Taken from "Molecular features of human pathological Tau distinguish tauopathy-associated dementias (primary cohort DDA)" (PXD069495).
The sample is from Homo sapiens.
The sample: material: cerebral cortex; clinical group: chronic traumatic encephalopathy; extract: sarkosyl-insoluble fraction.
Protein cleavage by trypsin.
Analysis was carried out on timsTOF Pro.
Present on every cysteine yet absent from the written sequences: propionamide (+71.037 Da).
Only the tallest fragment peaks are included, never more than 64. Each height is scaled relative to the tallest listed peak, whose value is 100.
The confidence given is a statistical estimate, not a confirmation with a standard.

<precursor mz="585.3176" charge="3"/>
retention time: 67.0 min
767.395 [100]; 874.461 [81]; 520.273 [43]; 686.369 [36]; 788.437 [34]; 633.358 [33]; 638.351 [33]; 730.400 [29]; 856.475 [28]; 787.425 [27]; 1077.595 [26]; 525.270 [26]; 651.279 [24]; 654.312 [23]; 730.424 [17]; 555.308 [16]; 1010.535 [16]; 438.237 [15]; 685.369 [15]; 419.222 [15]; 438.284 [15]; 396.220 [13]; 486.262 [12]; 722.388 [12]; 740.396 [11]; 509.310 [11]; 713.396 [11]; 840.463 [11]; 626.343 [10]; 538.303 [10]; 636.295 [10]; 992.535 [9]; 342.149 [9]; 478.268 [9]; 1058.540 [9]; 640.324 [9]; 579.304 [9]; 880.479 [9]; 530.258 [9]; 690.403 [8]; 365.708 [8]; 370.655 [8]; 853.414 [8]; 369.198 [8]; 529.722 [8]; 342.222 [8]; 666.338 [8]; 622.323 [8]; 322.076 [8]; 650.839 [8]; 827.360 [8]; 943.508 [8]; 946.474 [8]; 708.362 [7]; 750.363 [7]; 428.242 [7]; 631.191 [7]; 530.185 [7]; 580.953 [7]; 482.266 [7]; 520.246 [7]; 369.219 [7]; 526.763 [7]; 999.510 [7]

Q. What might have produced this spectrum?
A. LPQVAEEISGPLTSANK
Reliability: 99%
Also possible: n/a

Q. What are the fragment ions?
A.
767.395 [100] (b(7)); 874.461 [81] (y(9)); 520.273 [43] (y(5)); 686.369 [36] (n/a); 788.437 [34] (n/a); 633.358 [33] (y(6)); 638.351 [33] (b(6)); 730.400 [29] (y(7)); 856.475 [28] (n/a); 787.425 [27] (y(8)); 1077.595 [26] (n/a); 525.270 [26] (int(PQVAE)); 651.279 [24] (n/a); 654.312 [23] (int(PQVAEE)); 730.424 [17] (n/a); 555.308 [16] (n/a); 1010.535 [16] (n/a); 438.237 [15] (n/a); 685.369 [15] (n/a); 419.222 [15] (y(4)); 438.284 [15] (n/a); 396.220 [13] (n/a); 486.262 [12] (n/a); 722.388 [12] (n/a); 740.396 [11] (n/a); 509.310 [11] (b(5)); 713.396 [11] (n/a); 840.463 [11] (n/a); 626.343 [10] (n/a); 538.303 [10] (n/a); 636.295 [10] (n/a); 992.535 [9] (n/a); 342.149 [9] (n/a); 478.268 [9] (n/a); 1058.540 [9] (n/a); 640.324 [9] (n/a); 579.304 [9] (precursor-H2O 3+); 880.479 [9] (b(8)); 530.258 [9] (n/a); 690.403 [8] (n/a); 365.708 [8] (y(7) 2+); 370.655 [8] (n/a); 853.414 [8] (n/a); 369.198 [8] (n/a); 529.722 [8] (n/a); 342.222 [8] (n/a); 666.338 [8] (n/a); 622.323 [8] (n/a); 322.076 [8] (n/a); 650.839 [8] (n/a); 827.360 [8] (n/a); 943.508 [8] (n/a); 946.474 [8] (n/a); 708.362 [7] (y(14) 2+); 750.363 [7] (b(7)-NH3); 428.242 [7] (n/a); 631.191 [7] (n/a); 530.185 [7] (n/a); 580.953 [7] (n/a); 482.266 [7] (n/a); 520.246 [7] (n/a); 369.219 [7] (n/a); 526.763 [7] (n/a); 999.510 [7] (n/a)

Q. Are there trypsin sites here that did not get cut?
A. Missed sites: 0.

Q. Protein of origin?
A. Flotillin-1 (FLOT1, O75955), residues 361 to 377.